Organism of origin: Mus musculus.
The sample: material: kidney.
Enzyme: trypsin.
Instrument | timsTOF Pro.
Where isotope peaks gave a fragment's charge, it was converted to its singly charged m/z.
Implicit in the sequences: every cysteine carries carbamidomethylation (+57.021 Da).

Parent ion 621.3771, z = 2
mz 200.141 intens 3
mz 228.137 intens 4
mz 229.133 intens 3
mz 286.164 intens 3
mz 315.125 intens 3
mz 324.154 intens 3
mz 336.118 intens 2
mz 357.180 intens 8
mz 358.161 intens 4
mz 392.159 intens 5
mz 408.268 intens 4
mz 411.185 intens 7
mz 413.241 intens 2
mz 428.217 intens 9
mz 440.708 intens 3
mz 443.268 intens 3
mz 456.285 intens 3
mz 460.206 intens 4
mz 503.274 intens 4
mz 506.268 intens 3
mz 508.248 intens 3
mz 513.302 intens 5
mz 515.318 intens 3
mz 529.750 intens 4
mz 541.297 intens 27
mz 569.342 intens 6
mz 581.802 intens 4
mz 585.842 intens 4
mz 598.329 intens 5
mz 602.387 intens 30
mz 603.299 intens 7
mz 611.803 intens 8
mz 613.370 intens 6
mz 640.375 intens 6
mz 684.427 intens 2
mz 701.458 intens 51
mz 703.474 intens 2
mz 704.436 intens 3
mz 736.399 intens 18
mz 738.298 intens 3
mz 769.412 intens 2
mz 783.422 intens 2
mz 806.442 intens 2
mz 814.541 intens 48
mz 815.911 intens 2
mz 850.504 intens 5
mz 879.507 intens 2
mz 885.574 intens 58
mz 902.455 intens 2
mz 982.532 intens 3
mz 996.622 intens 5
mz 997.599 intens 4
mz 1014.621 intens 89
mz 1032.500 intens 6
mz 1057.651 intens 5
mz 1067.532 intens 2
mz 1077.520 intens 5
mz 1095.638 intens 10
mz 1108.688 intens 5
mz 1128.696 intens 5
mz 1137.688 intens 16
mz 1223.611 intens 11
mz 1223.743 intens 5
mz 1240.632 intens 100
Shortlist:
1. NLEAIVQK(+86.04)IK (moderate, 70%)
2. NLEAIVQKIK(+86.04) (very low, 15%)
Positional isomers that this scan does not fully resolve.
Protein match: NADP-dependent malic enzyme (Me1, P06801)
Protein positions: 363-372
Taxon: Mus musculus
Observed mass: 1240.740 Da
Matched peaks, taking the likeliest candidate:
602.387 → y4
701.458 → y5
814.541 → y6
885.574 → y7
1014.621 → y8
228.137 → b2
357.180 → b3
428.217 → b4
541.297 → b5
640.375 → b6
1095.638 → b9
684.427 → y5-NH3
996.622 → y8-H2O
997.599 → y8-NH3
411.185 → b4-NH3
200.141 → a2
513.302 → a5
413.241 → int. EAIV
456.285 → int. QK(+86.04)I